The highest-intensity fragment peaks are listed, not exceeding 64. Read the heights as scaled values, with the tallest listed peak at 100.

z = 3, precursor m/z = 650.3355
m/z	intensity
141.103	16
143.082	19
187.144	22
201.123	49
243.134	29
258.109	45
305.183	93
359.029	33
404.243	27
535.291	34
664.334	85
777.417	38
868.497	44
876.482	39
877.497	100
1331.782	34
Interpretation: AADIWSLGC[+57.0215]VVIEMVTGK (0.90)
PTMs: carbamidomethylation on C9 | Molecular formula: C86H141N21O26S2 | Calculated mass: 1947.9798 Da | Precursor error: +2.5 ppm | Intensity explained: 61% | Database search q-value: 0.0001 | Taxon: Homo sapiens | Order taken from the database: I4-V10, M14-V15, T16-K18
Fragment matches:
141.103	16	unassigned
143.082	19	b2
187.144	22	unassigned
201.123	49	internal SL
243.134	29	internal IE
258.109	45	b3
305.183	93	y3
359.029	33	unassigned
404.243	27	unassigned
535.291	34	y5
664.334	85	y6
777.417	38	y7
868.497	44	unassigned
876.482	39	y8
877.497	100	unassigned
1331.782	34	unassigned

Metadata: organism=Homo sapiens. Sample details: strain: HEK293T; material: cells; treatment: paclitaxel (mitotic arrest); time: mitosis; medium: DMEM with 10% fetal bovine serum; extract: anti-FLAG immunoprecipitation, in-gel digest. Protein cleavage by trypsin. Fragmentation was carried out by HCD, with Q Exactive HF as the instrument.